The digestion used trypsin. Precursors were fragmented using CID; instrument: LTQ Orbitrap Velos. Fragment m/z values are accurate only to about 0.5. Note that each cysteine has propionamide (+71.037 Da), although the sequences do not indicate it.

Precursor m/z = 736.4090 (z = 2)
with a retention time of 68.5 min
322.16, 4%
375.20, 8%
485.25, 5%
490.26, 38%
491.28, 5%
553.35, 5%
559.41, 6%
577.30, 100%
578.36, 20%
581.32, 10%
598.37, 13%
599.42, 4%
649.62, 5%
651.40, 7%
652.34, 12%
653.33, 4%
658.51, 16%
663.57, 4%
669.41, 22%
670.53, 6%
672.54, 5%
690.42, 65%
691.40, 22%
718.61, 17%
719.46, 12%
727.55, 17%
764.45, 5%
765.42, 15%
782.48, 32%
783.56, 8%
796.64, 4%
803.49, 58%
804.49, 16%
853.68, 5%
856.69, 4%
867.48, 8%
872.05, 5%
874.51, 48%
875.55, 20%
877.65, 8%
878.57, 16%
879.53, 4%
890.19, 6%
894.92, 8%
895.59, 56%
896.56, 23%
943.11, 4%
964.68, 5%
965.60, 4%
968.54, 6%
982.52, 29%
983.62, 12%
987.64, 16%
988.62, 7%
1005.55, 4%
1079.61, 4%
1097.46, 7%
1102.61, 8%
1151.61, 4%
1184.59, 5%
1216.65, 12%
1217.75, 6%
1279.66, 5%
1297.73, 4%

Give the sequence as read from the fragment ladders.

Precursor (2+) at m/z 736.4090: neutral mass 1470.803 Da.

In the y series, reading runs from the C-terminus and begins at water plus a proton (19.018):
y ion 375.20: +356.18 = unidentified residues
y ion 490.26: +115.06 = D
y ion 577.30: +87.04 = S
y ion 690.42: +113.12 = L/I
y ion 803.49: +113.07 = L/I
y ion 874.51: +71.02 = A
y ion 987.64: +113.13 = L/I
y ion 1102.61: +114.97 = D
y ion 1216.65: +114.04 = N
Difference between MH+ and the last y ion: 255.16 = a gap that may be R + V (this step gives no order)

Starting from a proton (1.007), the b series reads from the N-terminus:
b ion 485.25: +484.24 = unidentified residues
b ion 598.37: +113.12 = L/I
b ion 669.41: +71.04 = A
b ion 782.48: +113.07 = L/I
b ion 895.59: +113.11 = L/I
b ion 982.52: +86.93 = S
b ion 1184.59: +202.07 = a gap that may be A + M, or D + S, or T + T (this step gives no order)
Last b ion to MH+ minus water: 269.21 = a gap that may be L/I + R (this step gives no order)

b 1184.59 plus y 375.20 differs from the neutral mass plus two protons by 86.97 = S

Putting the steps together: <255.16>NDLALLSDS<269.21>. This is not a full sequence. L = Leu or Ile.

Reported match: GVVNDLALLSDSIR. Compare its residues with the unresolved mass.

255.16 = GVV (calculated 255.158)
269.21 = IR (calculated 269.185)
The peptide's calculated mass is 1470.804 Da.

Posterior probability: 99%
Marked peaks: 375.20 is y3, 485.25 is b5, 490.26 is y4, 491.28 is y4 M+1, 559.41 is y5-H2O, 577.30 is y5, 578.36 is y5 M+1, 581.32 is b6-NH3, 598.37 is b6, 599.42 is b6 M+1, 651.40 is b7-H2O, 652.34 is b7-NH3, 653.33 is b7-NH3 M+1, 658.51 is y12^2, 669.41 is b7, 670.53 is b7 M+1, 690.42 is y6, 691.40 is y6 M+1, 727.55 is prec-H2O^2, 764.45 is b8-H2O, 765.42 is b8-NH3, 782.48 is b8, 783.56 is b8 M+1, 803.49 is y7, 804.49 is y7 M+1, 874.51 is y8, 875.55 is y8 M+1, 878.57 is b9-NH3, 879.53 is b9-NH3 M+1, 895.59 is b9, 896.56 is b9 M+1, 964.68 is b10-H2O, 982.52 is b10, 983.62 is b10 M+1, 987.64 is y9, 988.62 is y9 M+1, 1079.61 is b11-H2O, 1102.61 is y10, 1184.59 is b12, 1216.65 is y11, 1217.75 is y11 M+1, 1279.66 is b13-H2O